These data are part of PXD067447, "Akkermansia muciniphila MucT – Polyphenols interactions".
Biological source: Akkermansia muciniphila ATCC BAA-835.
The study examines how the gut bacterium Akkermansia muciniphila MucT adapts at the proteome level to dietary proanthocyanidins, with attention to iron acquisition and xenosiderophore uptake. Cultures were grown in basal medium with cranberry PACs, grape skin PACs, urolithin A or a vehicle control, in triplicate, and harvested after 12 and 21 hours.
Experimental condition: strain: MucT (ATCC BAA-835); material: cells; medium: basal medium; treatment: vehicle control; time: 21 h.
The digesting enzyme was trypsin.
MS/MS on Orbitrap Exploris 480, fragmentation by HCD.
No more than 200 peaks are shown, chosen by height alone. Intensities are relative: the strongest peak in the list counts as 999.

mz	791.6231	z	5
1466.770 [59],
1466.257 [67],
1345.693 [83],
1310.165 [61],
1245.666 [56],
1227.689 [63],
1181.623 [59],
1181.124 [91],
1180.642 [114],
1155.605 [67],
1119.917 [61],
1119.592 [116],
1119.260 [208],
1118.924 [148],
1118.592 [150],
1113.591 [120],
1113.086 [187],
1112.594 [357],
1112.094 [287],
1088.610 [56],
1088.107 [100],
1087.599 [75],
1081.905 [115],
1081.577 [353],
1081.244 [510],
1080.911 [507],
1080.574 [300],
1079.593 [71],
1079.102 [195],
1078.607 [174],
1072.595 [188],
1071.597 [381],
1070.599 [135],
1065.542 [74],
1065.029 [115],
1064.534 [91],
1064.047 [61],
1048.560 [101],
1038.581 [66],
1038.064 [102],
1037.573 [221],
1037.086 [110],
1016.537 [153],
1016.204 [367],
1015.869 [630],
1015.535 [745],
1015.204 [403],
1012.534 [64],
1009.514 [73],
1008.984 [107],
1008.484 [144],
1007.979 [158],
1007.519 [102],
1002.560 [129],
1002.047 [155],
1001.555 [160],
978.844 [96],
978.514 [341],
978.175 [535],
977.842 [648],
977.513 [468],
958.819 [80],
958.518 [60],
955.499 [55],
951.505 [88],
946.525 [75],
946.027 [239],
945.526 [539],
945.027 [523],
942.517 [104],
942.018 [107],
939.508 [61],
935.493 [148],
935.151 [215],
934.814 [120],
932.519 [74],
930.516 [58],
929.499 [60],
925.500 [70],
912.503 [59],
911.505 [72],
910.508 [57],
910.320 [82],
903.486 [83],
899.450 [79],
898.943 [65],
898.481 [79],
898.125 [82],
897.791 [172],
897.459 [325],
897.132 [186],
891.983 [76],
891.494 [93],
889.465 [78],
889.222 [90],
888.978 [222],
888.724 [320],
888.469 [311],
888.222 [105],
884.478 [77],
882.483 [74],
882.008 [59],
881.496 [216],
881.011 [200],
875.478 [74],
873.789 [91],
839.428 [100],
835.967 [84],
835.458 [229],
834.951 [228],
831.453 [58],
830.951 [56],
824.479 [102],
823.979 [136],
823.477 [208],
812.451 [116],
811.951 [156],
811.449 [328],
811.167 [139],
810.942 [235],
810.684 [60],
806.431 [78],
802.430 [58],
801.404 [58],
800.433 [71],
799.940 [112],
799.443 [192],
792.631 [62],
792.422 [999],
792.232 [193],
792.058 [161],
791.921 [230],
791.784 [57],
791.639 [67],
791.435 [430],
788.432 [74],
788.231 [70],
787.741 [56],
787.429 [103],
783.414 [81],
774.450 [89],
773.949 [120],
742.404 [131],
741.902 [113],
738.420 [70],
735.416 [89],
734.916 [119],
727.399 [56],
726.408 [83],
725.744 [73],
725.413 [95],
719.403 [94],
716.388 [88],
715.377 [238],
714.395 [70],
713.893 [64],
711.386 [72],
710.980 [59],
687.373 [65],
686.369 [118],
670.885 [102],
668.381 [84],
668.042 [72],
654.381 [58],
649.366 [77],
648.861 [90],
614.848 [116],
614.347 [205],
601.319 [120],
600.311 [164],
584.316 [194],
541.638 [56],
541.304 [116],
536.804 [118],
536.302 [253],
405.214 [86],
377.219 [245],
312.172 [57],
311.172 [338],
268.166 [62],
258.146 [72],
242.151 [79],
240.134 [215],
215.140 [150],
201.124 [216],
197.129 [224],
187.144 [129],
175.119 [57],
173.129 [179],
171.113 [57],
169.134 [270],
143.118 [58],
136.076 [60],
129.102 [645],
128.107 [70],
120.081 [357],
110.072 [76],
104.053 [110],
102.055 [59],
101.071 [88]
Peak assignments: [(175.119, "y1 +R"), (648.861, "y10^2"), (741.902, "y12^2 +GE"), (806.431, "y13^2 +E"), (1112.094, "y18^2"), (1180.642, "y19^2 +H"), (787.429, "y19^3"), (897.132, "y22^3 +AEE"), (934.814, "y23^3 +L"), (958.518, "y24^3 +A"), (977.513, "y25^3 +G"), (1015.204, "y26^3 +L"), (1080.574, "y28^3 +PV"), (1118.592, "y29^3 +N"), (201.124, "b2 +VT"), (258.146, "b3 +G"), (405.214, "b4 +F"), (715.377, "b7 +PVN"), (911.505, "b9 +PV"), (240.134, "b3-H2O"), (173.129, "a2"), (377.219, "a4"), (788.231, "p-NH3^5"), (242.151, "int LGA"), (311.172, "int PVN"), (101.071, "Q immonium"), (102.055, "E immonium"), (110.072, "H immonium"), (120.081, "F immonium"), (136.076, "Y immonium"), (312.172, "int PVN isotope"), (649.366, "y10^2 isotope"), (742.404, "y12^2 isotope"), (788.432, "p-NH3^5 isotope"), (897.459, "y22^3 isotope"), (897.791, "y22^3 2nd isotope"), (898.125, "y22^3 3rd isotope"), (912.503, "b9 isotope"), (935.151, "y23^3 isotope"), (935.493, "y23^3 2nd isotope"), (977.842, "y25^3 isotope"), (978.175, "y25^3 2nd isotope"), (978.514, "y25^3 3rd isotope"), (1015.535, "y26^3 isotope"), (1015.869, "y26^3 2nd isotope"), (1016.204, "y26^3 3rd isotope"), (1080.911, "y28^3 isotope"), (1081.244, "y28^3 2nd isotope"), (1081.577, "y28^3 3rd isotope"), (1112.594, "y18^2 isotope"), (1113.086, "y18^2 2nd isotope"), (1113.591, "y18^2 3rd isotope"), (1118.924, "y29^3 isotope"), (1119.260, "y29^3 2nd isotope"), (1119.592, "y29^3 3rd isotope")]
Putative peptide: VTGFPVNPVLGALAEEHPLSWKEGEPFRVLYFAQR
P(correct): 90%
Mods: none
Chemical formula: C186H277N47O49
Monoisotopic mass: 3953.0628 Da
Mass error: +4.1 ppm
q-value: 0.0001
Protein's organism: Akkermansia muciniphila
Order not shown by the fragments: V1-T2, P5-V6, P8-V9, A14-E16, P18-K22, G24-E25, P26-Q34